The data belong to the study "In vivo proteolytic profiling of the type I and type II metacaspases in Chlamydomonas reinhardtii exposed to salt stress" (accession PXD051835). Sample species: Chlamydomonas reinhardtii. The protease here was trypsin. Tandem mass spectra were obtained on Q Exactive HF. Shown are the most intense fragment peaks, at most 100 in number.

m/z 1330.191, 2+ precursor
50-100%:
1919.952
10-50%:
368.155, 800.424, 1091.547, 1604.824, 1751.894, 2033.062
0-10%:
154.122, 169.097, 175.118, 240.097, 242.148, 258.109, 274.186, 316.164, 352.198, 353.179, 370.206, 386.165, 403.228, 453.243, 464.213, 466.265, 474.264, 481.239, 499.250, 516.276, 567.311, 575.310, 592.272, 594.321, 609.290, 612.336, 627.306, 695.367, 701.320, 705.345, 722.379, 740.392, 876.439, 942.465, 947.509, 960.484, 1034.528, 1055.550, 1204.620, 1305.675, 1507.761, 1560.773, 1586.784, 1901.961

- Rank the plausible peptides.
  1. EQQLQLPAFPTTTIGSFPQTAEVR - 0.99

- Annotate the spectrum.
  y1 (175.118), y2 (274.186), y3 (403.228), y4 (474.264), y5 (575.310), y7 (800.424), y9 (1034.528), y10 (1091.547), y11 (1204.620), y12 (1305.675), y14 (1507.761), y15 (1604.824), y16 (1751.894), y16^2 (876.439), y18^2 (960.484), y19 (2033.062), b2 (258.109), b3 (386.165), b4 (499.250), b5 (627.306), b6 (740.392), b9 (1055.550), y18-H2O (1901.961), b2-H2O (240.097), b3-H2O (368.155), b4-H2O (481.239), b5-H2O (609.290), b6-H2O (722.379), PA internal (169.097), QL internal (242.148), PAF internal (316.164), QQL internal (370.206)

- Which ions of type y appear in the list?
  y1, y2, y3, y4, y5, y7, y9, y10, y11, y12, y14, y15, y16, y18 and y19.

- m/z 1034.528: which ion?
  Ion: y9. m/z: 1034.528. Corresponds to the last 9 residues (SFPQTAEVR), charge 1+.

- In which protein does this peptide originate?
  5-methyltetrahydropteroyltriglutamate--homocysteine S-methyltransferase (CHLRE_03g180750v5, A8JH37), residues 437 to 460.

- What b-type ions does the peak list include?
  b2, b3, b4, b5, b6 and b9.